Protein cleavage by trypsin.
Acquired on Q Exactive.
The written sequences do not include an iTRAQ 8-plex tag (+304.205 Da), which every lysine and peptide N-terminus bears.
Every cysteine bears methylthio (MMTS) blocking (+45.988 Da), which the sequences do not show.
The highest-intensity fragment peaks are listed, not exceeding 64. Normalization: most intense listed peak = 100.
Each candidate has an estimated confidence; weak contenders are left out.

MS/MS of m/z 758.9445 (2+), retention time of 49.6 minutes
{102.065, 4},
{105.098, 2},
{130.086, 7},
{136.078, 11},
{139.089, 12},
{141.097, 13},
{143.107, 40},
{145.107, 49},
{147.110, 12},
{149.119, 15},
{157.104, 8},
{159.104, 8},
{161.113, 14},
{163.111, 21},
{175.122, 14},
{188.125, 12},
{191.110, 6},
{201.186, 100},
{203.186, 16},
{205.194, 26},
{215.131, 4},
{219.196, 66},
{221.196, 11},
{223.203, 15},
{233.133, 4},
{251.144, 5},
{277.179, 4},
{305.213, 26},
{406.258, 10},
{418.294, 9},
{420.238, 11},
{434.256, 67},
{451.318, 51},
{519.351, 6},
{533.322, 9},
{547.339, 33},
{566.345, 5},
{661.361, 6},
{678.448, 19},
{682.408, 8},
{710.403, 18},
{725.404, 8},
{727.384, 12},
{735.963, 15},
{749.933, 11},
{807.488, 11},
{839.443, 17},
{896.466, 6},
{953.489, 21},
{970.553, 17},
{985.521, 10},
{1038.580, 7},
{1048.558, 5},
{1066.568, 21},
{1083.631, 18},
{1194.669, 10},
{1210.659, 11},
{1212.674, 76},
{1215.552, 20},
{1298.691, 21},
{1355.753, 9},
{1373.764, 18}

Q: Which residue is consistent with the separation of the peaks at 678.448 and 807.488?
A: Spacing 129.040 -> glutamate (E), residue mass 129.043.

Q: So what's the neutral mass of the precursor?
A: The calculation (m/z − 1.00728) × 2 returns 1515.874 Da.

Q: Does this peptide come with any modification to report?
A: No, none.

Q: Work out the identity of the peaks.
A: {"451.318": "y1", "678.448": "y4", "807.488": "y5", "970.553": "y6", "1083.631": "y7", "434.256": "b1", "547.339": "b2", "710.403": "b3", "839.443": "b4", "896.466": "b5", "953.489": "b6", "1066.568": "b7", "1048.558": "b7-H2O", "406.258": "a1", "682.408": "a3", "1038.580": "a7", "749.933": "p-H2O^2", "136.078": "imm. Y", "305.213": "intact tag"}

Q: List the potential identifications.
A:
1. ELYEGGIK, 0.99

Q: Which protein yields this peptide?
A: Lipoxygenase (Lalb_Chr25g0281001, A0A6A4NDH5, Lupinus albus), residues 308 to 315; number of other genes with the same peptide: 3.

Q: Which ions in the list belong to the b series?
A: b1, b2, b3, b4, b5, b6 and b7.

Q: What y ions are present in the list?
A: y1, y4, y5, y6 and y7.

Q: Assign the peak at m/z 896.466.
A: The peak at m/z 896.466 comes from b5, that is, the first 5 residues (ELYEG), charge 1+.